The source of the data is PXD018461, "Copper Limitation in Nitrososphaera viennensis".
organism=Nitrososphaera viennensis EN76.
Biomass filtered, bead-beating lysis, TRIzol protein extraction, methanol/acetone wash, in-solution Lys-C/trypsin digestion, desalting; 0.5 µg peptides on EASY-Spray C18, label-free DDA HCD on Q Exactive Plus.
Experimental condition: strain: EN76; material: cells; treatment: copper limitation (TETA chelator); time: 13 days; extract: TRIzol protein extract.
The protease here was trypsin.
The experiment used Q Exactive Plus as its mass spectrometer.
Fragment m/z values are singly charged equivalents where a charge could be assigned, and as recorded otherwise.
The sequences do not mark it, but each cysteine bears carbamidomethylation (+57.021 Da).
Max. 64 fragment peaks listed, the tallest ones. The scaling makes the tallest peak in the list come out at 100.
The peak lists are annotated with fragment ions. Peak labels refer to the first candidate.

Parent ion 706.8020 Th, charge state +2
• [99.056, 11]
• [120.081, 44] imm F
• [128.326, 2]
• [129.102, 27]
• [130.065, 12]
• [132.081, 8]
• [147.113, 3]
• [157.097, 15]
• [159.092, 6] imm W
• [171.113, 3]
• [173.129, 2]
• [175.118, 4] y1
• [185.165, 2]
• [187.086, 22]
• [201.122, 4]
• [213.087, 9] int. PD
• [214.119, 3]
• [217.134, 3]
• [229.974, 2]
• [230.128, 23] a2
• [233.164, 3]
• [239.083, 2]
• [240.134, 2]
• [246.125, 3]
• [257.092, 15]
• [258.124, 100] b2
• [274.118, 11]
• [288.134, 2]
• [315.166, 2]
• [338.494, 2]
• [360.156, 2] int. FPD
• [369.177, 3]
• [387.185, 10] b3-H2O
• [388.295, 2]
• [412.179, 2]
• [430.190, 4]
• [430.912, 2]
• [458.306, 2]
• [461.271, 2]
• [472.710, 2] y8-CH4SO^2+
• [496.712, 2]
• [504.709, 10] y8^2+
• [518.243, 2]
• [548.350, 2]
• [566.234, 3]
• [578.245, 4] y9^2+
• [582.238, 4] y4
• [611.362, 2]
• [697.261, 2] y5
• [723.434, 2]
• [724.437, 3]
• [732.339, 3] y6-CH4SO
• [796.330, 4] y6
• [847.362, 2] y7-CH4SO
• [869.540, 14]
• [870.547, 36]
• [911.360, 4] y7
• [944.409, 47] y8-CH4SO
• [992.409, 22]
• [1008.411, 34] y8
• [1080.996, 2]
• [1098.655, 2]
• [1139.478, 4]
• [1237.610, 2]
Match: AWFPDVDEM[Oxidation]MR
Match probability: 0.55
Competing matches: AWFPDVDEMM[Oxidation]R (0.45)
Positional isomers that this scan does not fully resolve.
Protein match: Heat shock protein Hsp20 (hsp20-4, A0A060HNB5)
Precursor neutral mass: 1411.589 Da